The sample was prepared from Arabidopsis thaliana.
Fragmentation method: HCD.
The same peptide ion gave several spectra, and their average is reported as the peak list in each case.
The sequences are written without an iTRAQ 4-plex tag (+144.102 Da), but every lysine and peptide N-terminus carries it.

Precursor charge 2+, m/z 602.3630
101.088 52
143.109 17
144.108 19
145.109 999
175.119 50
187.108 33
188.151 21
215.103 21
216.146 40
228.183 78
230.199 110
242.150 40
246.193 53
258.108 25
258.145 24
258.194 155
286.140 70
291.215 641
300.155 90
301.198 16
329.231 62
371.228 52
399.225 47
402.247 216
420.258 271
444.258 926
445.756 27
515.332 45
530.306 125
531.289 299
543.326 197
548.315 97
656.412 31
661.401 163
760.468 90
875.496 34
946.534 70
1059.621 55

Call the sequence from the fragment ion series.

The 2+ precursor at m/z 602.3630 corresponds to a neutral mass of 1202.711 Da.

Reading the y ions from the C-terminus, with water plus a proton (19.018) as the start:
y1 291.215: +272.197 = K(+144.10)
y2 420.258: +129.043 = E
y3 548.315: +128.057 = Q
y4 661.401: +113.086 = L/I
y5 760.468: +99.067 = V
y6 875.496: +115.028 = D
y7 946.534: +71.038 = A
Final y -> MH+: 257.18 = L/I with the terminal +144.10

The b-ion series, read from the N-terminus, with a start of 1.007 (one proton):
b1 258.194: +257.187 = L/I with the terminal +144.10
b2 329.231: +71.037 = A
b3 444.258: +115.027 = D
b4 543.326: +99.068 = V
b5 656.412: +113.086 = L/I
From the last b ion up to MH+ less water: 529.30 = an unresolved gap

The assignment is IADVIQEK, and calculation gives its mass as 1202.711 Da. The steps do not tell L from I, so the letters chosen there are not shown by the ladders.

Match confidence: confident, 99%
Fragment annotation: cleaved tag = 145.109, int(DV-CO) = 187.108, int(DV) = 215.103, a1 = 230.199, int(IQ) = 242.150, int(QE) = 258.108, b1 = 258.194, int(ADV) = 286.140, y1 = 291.215, b2 = 329.231, int(ADVI) = 399.225, y2-H2O = 402.247, y2 = 420.258, b3 = 444.258, a4 = 515.332, y3-H2O = 530.306, y3-NH3 = 531.289, b4 = 543.326, y3 = 548.315, b5 = 656.412, y4 = 661.401, y5 = 760.468, y6 = 875.496, y7 = 946.534